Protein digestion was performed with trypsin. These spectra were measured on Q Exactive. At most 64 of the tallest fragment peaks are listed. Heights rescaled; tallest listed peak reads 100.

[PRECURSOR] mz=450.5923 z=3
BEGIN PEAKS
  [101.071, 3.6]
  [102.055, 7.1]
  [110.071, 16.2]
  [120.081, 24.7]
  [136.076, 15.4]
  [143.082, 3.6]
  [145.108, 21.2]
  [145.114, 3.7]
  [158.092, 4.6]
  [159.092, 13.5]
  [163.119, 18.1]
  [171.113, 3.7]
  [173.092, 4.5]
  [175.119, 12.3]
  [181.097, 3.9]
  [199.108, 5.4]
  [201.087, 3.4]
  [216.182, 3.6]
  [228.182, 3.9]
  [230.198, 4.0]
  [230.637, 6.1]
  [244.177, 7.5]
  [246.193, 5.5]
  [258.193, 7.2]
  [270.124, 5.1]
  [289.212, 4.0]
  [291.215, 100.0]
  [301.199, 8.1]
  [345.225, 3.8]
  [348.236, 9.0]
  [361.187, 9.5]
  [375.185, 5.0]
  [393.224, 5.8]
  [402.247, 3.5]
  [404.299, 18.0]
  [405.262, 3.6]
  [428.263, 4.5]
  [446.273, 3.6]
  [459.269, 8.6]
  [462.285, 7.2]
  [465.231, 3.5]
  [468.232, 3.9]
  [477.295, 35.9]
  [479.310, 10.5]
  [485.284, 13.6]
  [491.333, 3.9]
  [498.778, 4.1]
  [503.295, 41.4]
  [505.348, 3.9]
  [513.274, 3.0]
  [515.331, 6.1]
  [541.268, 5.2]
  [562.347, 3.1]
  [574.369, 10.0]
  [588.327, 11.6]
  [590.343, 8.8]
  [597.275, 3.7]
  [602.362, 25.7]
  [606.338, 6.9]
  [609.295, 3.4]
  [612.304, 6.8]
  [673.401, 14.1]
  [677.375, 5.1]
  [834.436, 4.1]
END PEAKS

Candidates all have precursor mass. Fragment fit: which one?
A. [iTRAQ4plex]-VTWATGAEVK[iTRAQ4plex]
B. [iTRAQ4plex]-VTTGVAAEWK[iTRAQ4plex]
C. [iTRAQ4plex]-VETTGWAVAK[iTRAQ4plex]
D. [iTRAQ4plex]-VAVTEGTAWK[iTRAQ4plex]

B, sequence [iTRAQ4plex]-VTTGVAAEWK[iTRAQ4plex]. How many b and y ions match? 3 for A, 10 for B, 2 for C and 4 for D.

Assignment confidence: 99%
Explained peaks: immonium E (102.055), int(AA) (143.082), cleaved tag (145.108), immonium W (159.092), int(VA) (171.113), int(AE-CO) (173.092), int(AE) (201.087), a1 (216.182), y2-NH3++ (230.637), b1 (244.177), y1 (291.215), b2 (345.225), b3-H2O (428.263), b3 (446.273), y2 (477.295), b4-H2O (485.284), b4 (503.295), a5 (574.369), y3-H2O (588.327), b5 (602.362), y3 (606.338), b6 (673.401), y4 (677.375)